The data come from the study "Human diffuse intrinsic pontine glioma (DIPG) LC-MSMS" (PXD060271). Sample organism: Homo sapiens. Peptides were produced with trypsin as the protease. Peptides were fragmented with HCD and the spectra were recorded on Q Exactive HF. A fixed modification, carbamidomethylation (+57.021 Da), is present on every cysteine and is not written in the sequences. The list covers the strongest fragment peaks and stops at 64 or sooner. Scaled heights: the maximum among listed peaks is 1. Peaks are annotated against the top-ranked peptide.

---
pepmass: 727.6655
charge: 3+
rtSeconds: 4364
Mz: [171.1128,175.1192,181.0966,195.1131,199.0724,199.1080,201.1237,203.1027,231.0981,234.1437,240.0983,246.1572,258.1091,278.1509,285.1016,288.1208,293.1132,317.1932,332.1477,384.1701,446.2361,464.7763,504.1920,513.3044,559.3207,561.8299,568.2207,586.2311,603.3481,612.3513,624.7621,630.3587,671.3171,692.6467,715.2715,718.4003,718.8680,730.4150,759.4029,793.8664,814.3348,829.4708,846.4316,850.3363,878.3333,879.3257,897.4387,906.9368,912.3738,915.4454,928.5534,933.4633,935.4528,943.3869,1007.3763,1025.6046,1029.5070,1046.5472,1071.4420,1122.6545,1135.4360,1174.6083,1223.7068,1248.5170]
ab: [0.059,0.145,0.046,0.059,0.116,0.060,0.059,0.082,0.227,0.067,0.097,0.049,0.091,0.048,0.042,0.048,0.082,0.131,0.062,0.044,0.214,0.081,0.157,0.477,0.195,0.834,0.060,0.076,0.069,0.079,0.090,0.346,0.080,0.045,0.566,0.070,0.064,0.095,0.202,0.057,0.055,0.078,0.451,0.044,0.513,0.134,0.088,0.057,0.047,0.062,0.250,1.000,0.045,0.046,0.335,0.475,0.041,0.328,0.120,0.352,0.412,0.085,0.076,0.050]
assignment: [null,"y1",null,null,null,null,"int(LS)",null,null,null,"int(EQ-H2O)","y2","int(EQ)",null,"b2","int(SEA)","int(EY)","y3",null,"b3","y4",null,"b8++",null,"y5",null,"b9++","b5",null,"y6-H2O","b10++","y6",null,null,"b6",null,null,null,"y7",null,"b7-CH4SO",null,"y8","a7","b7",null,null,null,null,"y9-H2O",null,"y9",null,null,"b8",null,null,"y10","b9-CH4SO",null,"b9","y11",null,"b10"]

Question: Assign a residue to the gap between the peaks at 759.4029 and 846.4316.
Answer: Spacing 87.0287 -> serine (S), residue mass 87.0320.

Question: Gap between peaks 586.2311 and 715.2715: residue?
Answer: The difference is 129.0404, which corresponds to glutamate (E), residue mass 129.0426.

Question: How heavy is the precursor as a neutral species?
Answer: 2179.975 Da, calculated as (m/z − 1.00728) × 3.

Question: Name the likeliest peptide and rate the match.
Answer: HM(+15.99)VSDEYEQLSSEALEAAR
Certainty: very high

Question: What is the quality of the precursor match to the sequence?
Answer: Theory gives m/z 727.6637; the error is then +2.5 ppm.

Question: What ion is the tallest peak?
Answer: m/z: 933.4633 | Ion: y9 | Description: the last 9 residues (SSEALEAAR), charge 1+